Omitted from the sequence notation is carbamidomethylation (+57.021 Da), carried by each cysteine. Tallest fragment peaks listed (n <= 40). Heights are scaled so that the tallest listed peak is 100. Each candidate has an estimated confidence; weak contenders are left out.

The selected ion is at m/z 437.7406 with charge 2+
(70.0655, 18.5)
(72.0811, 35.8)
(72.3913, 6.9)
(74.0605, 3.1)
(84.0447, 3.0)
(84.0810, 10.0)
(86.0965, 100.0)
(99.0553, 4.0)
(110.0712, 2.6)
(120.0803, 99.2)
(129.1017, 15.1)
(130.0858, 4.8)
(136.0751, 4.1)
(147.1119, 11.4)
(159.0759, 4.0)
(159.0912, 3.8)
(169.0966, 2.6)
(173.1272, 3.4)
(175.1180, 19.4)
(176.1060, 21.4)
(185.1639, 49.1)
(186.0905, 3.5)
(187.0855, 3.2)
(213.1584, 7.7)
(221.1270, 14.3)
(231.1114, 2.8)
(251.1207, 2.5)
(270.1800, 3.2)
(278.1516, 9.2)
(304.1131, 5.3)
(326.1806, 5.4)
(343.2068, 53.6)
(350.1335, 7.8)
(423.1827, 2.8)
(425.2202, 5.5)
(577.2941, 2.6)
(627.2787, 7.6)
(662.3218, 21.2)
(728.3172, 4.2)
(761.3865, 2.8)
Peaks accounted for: {"P immonium": 70.0655, "V immonium": 72.0811, "L/I immonium": 86.0965, "F immonium": 120.0803, "internal-PA": 169.0966, "y1": 175.1180, "a2": 185.1639, "b2": 213.1584, "b3": 270.1800, "y3-17": 326.1806, "y3": 343.2068, "y6": 662.3218, "y7": 761.3865}
Match: LVGFDPAR
Confidence: 98%
Also possible: none
Chemical formula: C40H63N11O11 | Monoisotopic mass: 873.4709 Da | Error: -4.8 ppm | Share of listed intensity explained: 71% | Backbone bonds with an ion: 5 of 7 | Source protein: Putative HAD-like hydrolase, purine nucleotidase (NITMOv2_4584, A0A0K2GK28) | Protein's organism: Nitrospira moscoviensis | Observed mass: 873.467 Da | Residues the ladder does not order: F4-D5, P6-A7

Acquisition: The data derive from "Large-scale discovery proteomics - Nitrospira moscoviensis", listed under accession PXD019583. Species sampled: Nitrospira moscoviensis. Sample details: run type: fraction series; strain: M-1; genome: NZ_CP011801.1; material: cells; medium: NOB mineral salts medium with nitrite; setting: membrane bioreactor, steady state; extract: soluble protein fraction, high pH reversed-phase fractionated; fraction: high pH fraction 5. The proteins were cleaved with trypsin. Instrument for these spectra: Q Exactive.